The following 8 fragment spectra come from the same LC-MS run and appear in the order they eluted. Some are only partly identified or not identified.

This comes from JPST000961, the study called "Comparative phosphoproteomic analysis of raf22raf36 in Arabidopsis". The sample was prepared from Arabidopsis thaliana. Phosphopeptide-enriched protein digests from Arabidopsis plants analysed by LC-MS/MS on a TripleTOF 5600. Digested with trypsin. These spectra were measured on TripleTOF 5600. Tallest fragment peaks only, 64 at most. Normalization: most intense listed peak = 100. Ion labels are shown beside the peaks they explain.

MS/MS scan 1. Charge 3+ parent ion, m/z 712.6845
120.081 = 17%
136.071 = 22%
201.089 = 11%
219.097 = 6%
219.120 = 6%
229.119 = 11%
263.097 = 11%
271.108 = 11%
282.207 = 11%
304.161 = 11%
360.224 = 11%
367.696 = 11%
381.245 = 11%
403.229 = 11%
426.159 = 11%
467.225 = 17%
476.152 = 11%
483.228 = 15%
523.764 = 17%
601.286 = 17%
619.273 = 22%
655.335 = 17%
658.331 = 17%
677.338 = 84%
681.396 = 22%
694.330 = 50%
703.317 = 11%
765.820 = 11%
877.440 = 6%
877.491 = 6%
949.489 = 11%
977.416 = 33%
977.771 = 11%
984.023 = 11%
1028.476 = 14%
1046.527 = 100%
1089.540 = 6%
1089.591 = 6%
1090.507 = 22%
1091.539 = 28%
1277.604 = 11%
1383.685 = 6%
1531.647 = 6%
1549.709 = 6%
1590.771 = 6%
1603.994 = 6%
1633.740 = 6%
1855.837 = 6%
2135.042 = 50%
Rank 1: unassigned
Neutral mass: 2135.032 Da

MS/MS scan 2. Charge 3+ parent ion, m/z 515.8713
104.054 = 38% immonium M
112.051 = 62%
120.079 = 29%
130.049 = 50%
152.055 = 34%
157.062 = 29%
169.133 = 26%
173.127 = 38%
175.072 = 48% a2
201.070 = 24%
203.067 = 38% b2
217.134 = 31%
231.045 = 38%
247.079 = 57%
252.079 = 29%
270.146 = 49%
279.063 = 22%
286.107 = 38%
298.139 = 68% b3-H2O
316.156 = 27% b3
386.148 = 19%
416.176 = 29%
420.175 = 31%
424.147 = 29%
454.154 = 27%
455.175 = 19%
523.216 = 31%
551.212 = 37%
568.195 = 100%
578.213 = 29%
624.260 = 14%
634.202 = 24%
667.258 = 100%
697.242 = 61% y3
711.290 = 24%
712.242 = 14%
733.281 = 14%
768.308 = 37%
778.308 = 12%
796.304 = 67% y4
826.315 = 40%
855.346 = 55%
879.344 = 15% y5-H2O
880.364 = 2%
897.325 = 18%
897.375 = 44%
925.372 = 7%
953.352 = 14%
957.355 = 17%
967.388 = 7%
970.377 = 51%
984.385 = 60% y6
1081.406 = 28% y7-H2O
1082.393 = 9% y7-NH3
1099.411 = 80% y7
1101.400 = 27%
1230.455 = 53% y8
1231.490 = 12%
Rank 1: DSIMDSTVNC[Glutathione]R [high]
Mods: glutathionylation on C10; Calculated mass: 1544.5905 Da; Precursor error: +1.0 ppm; Matched intensity: 29%; Neutral mass: 1544.592 Da

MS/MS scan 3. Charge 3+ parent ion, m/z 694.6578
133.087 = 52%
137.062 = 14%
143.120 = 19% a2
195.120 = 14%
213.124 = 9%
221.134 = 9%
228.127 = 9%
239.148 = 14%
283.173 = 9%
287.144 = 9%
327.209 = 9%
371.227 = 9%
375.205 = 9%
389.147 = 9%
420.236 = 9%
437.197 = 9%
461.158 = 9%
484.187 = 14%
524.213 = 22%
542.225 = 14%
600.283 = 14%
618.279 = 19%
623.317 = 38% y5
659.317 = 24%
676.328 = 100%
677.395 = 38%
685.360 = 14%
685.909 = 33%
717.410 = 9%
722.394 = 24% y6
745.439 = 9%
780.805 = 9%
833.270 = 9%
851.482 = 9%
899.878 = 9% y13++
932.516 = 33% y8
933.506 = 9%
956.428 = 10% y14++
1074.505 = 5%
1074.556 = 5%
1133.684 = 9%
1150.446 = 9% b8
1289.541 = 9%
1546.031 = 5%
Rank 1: GILDVC[Glutathione]DEPLVSVDFR [very low]
Neutral mass: 2080.952 Da

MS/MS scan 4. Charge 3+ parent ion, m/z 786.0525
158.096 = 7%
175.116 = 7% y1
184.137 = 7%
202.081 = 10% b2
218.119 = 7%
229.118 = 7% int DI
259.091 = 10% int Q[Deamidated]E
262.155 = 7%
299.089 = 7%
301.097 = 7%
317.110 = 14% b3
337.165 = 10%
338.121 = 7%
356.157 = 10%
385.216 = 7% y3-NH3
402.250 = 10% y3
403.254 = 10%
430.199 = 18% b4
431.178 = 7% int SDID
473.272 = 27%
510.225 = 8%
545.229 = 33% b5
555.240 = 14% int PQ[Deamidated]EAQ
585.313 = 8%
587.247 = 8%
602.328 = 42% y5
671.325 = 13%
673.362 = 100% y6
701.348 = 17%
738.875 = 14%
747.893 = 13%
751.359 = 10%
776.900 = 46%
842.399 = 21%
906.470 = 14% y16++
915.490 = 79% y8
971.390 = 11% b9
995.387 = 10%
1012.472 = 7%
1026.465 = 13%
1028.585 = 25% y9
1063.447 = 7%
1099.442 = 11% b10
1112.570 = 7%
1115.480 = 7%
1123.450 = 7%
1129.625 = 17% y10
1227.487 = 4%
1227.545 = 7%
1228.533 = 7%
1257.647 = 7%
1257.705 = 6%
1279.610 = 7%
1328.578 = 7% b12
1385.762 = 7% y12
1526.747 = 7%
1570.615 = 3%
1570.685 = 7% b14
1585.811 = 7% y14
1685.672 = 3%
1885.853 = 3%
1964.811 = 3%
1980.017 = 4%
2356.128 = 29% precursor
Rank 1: NSDIDPQ[Deamidated]EAQQTLEIAEANLR [moderate]
Neutral mass: 2355.136 Da

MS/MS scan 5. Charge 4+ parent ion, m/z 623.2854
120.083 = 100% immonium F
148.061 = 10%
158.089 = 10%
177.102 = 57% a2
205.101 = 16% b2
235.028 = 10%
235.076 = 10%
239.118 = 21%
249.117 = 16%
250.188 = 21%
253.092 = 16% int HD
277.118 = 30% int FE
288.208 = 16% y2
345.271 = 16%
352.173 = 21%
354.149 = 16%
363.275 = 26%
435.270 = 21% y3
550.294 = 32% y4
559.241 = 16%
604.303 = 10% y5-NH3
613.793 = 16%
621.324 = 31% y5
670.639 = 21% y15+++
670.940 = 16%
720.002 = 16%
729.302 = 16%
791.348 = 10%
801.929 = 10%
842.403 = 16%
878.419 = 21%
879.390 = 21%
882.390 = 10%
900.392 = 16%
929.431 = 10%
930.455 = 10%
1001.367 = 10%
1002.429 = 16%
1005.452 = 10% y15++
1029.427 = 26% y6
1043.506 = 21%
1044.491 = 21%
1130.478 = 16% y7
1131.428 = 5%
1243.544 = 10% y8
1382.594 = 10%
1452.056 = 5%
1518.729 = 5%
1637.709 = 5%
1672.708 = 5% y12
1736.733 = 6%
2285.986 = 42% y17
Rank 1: GFFEVTHDISNLTC[Glutathione]ADFLR [high]
Mods: glutathionylation on C14; Calculated mass: 2489.0991 Da; Precursor error: +5.4 ppm; Matched intensity: 49%; Neutral mass: 2489.112 Da

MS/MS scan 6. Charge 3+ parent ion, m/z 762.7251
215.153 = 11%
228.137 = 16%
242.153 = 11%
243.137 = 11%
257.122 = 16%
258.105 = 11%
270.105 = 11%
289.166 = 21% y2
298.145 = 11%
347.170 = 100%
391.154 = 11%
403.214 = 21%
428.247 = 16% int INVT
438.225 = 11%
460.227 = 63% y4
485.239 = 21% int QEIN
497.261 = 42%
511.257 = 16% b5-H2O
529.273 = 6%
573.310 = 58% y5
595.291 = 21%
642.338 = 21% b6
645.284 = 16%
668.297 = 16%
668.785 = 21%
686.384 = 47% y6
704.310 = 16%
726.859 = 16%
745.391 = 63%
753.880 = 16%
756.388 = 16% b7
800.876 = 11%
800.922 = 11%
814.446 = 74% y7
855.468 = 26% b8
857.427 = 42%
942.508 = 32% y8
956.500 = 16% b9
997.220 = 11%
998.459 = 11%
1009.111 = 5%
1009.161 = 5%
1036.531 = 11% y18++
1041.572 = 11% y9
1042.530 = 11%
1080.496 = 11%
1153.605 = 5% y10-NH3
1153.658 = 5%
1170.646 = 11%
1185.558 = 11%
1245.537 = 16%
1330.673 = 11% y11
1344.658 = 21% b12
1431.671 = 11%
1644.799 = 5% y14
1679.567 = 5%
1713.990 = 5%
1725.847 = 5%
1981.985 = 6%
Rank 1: TLGQEINVTC[Carbamidomethyl]EVQQLLGNNR [very high]
Mods: carbamidomethylation on C10; Calculated mass: 2285.1434 Da; Precursor error: +4.4 ppm; Matched intensity: 43%; Neutral mass: 2285.153 Da; Peptide ends: one end was not made by the enzyme

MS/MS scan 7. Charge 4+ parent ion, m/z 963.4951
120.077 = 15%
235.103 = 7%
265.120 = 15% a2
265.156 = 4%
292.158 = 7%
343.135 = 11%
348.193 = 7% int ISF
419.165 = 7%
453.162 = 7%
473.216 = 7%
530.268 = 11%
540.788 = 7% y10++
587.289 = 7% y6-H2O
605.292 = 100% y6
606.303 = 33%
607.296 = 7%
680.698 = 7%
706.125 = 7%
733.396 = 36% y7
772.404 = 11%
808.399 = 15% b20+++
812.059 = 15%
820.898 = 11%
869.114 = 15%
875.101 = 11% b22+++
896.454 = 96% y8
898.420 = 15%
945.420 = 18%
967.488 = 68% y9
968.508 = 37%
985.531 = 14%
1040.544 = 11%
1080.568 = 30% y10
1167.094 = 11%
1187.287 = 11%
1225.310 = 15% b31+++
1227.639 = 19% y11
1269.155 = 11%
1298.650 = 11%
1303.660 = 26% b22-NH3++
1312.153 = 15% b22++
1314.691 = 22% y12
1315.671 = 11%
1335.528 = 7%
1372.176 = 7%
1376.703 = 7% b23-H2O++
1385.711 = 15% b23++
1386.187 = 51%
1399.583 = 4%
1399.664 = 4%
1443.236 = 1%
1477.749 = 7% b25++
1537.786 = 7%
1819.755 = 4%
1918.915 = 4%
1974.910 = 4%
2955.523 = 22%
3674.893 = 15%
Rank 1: EYPNAFIRIIGFDNTRQVQC[Carbamidomethyl]ISFIAYKPPSFTG isolated at M+1 [high]
Mods: carbamidomethylation on C20; Calculated mass: 3848.9349 Da; Matched intensity: 53%; Neutral mass: 3849.951 Da (M+1 peak)

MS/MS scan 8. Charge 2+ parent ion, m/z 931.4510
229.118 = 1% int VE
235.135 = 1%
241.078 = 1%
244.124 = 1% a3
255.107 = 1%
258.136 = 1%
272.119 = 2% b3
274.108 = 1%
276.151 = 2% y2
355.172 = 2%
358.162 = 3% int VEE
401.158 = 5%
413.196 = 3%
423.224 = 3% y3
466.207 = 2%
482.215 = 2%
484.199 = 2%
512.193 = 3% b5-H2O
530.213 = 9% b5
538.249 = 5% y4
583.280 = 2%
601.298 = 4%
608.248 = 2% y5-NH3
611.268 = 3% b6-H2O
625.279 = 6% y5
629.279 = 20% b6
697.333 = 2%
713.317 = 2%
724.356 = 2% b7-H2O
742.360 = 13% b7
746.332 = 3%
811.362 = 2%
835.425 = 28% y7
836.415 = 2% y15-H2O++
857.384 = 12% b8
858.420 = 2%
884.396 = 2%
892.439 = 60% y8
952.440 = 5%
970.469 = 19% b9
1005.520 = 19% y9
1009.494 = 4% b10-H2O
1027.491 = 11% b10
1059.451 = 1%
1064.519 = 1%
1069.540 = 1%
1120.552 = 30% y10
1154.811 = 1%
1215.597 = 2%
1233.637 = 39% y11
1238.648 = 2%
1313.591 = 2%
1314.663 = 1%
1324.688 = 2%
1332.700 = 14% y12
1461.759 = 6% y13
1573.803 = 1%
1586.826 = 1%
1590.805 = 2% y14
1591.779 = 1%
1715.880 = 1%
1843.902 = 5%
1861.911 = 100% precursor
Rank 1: N[Deamidated]GVEEVLDLGPLSDFEK [very high]
Mods: deamidation on N1; Calculated mass: 1860.8993 Da; Precursor error: -6.4 ppm; Matched intensity: 86%; Neutral mass: 1860.887 Da